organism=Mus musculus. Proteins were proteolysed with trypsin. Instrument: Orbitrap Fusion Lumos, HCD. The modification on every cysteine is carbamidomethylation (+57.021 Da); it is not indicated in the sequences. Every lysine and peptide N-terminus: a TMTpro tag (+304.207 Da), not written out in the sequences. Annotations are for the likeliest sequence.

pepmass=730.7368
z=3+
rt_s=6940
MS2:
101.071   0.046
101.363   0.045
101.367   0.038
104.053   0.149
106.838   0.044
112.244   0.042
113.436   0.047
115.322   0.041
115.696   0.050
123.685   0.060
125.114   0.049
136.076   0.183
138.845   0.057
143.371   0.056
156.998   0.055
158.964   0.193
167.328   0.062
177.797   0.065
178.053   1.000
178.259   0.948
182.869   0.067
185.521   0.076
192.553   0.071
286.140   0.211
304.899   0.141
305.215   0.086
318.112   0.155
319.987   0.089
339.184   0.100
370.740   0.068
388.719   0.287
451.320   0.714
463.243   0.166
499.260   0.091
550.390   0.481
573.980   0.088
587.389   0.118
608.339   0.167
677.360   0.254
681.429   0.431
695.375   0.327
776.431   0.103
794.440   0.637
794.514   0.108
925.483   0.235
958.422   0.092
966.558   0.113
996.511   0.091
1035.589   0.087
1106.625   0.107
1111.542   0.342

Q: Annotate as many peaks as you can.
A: 104.05 imm M | 286.14 int DLG | 305.22 whole tag | 318.11 int MAD | 451.32 y1 | 550.39 y2 | 608.34 b3 | 677.36 b4-H2O | 681.43 y3 | 695.38 b4 | 776.43 b5-H2O | 794.44 b5 | 794.51 y4 | 925.48 b6 | 966.56 y6 | 996.51 b7 | 1111.54 b8

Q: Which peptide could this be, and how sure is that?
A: TAMSVMADLGDLMVK (very strong)

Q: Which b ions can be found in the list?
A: b3, b4, b5, b6, b7 and b8.

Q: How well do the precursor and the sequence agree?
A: Theory gives m/z 730.7324; the error is then +6.0 ppm.